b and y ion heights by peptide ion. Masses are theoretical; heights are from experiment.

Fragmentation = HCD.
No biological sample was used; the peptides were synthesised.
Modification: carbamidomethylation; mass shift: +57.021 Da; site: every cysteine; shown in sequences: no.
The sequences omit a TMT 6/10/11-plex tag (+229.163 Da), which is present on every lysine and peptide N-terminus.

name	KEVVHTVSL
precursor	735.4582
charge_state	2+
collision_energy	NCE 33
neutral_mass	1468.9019
(110.071 40) H immonium
(219.134 50) y2
(457.807 230) b4++
(526.337 919) b5++
(556.309 90) y5
(576.861 999) b6++
(587.428 40) b1
(626.395 769) b7++
(669.911 350) b8++
(716.471 60) b2
(815.539 110) b3
(914.608 260) b4
(1051.666 30) b5

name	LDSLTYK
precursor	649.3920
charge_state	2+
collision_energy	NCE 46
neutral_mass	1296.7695
(343.254 300) b1
(376.276 460) y1
(458.281 999) b2
(539.339 280) y2
(545.313 539) b3
(658.397 210) b4
(753.471 40) y4
(759.445 90) b5
(840.503 50) y5

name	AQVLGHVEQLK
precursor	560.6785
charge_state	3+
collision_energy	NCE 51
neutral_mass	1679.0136
(301.207 290) b1
(376.276 280) y1
(418.253 20) b6++
(429.266 999) b2
(489.360 120) y2
(528.334 699) b3
(617.418 40) y3
(641.418 360) b4
(698.440 480) b5
(746.461 50) y4
(835.499 10) b6
(845.529 30) y5

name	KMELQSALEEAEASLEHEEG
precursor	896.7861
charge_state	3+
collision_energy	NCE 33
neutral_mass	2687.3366
(424.259 190) b3++
(471.183 519) y4
(480.801 100) b4++
(544.831 350) b5++
(587.428 90) b1
(588.347 529) b6++
(600.226 120) y5
(623.865 769) b7++
(680.407 609) b8++
(744.928 709) b9++
(800.342 120) y7
(809.450 999) b10++
(844.968 569) b11++
(909.490 609) b12++
(945.008 330) b13++
(988.524 220) b14++
(1071.459 120) y10
(1109.588 270) b16++

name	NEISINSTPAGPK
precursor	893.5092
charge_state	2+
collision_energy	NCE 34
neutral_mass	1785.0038
(344.213 180) b1
(376.276 90) y1
(473.256 609) b2
(473.328 420) y2
(530.350 490) y3
(586.340 410) b3
(601.387 70) y4
(673.372 360) b4
(698.440 999) y5
(786.456 200) b5
(799.488 110) y6
(886.520 140) y7
(900.499 200) b6
(987.531 130) b7
(1000.562 200) y8
(1088.578 220) b8
(1113.646 60) y9
(1200.679 150) y10
(1256.668 80) b10
(1442.805 20) y12

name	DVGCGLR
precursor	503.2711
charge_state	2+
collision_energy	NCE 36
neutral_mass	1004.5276
(175.119 619) y1
(288.203 30) y2
(345.197 350) b1
(444.266 140) b2
(501.287 180) b3
(505.255 30) y4
(562.277 140) y5
(661.345 999) y6
(718.339 859) b5
(831.423 250) b6

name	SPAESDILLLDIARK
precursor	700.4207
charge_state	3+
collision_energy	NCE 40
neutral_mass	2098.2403
(266.692 20) y2++
(302.211 30) y3++
(317.202 659) b1
(358.753 679) y4++
(376.276 380) y1
(416.266 50) y5++
(472.808 40) y6++
(485.292 170) b3
(529.350 50) y7++
(532.377 30) y2
(585.892 60) y8++
(603.414 60) y3
(614.335 180) b4
(642.434 240) y9++
(699.948 40) y10++
(716.498 280) y4
(743.464 80) y11++
(807.985 50) y12++
(816.394 999) b6
(831.525 160) y5
(843.504 80) y13++
(862.493 20) b14++
(892.030 330) y14++
(929.478 340) b7
(944.609 200) y6
(1042.562 210) b8
(1057.693 210) y7
(1155.646 60) b9
(1170.777 180) y8
(1268.730 20) b10
(1283.861 60) y9
(1383.757 60) b11
(1398.888 40) y10
(1485.920 70) y11
(1567.878 10) b13
(1614.963 20) y12
(1686.000 20) y13

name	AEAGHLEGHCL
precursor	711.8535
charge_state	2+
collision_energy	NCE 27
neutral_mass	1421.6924
(292.133 180) y2
(301.207 50) b1
(348.187 30) b5++
(429.191 250) y3
(430.250 70) b2
(469.251 60) b7++
(486.213 290) y4
(497.761 100) b8++
(501.287 40) b3
(558.308 80) b4
(566.291 969) b9++
(615.255 190) y5
(646.306 999) b10++
(695.367 280) b5
(728.340 130) y6
(808.451 230) b6
(865.398 40) y7
(937.494 340) b7
(993.457 40) y9
(994.516 210) b8
(1131.574 60) b9

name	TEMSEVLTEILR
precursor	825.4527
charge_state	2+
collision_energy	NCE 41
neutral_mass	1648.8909
(175.119 929) y1
(288.203 120) y2
(331.218 260) b1
(401.287 320) y3
(460.260 470) b2
(530.330 70) y4
(591.301 210) b3
(631.377 80) y5
(678.333 200) b4
(744.461 110) y6
(807.376 999) b5
(843.530 200) y7
(906.444 649) b6
(972.572 70) y8
(1019.528 230) b7
(1059.604 150) y9
(1120.576 110) b8
(1190.645 180) y10
(1249.618 110) b9
(1319.688 130) y11
(1362.702 20) b10

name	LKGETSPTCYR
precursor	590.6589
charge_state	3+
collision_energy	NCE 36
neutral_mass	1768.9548
(175.119 999) y1
(338.182 100) y2
(343.254 230) b1
(348.660 60) y5++
(350.760 160) b2++
(379.270 60) b3++
(443.792 460) b4++
(494.316 300) b5++
(537.832 709) b6++
(586.358 70) b7++
(636.882 450) b8++
(696.313 360) y5
(714.361 500) y10++
(716.897 360) b9++
(783.345 210) y6
(798.429 370) b10++
(884.393 370) y7
(1070.457 290) y9
(1074.656 90) b6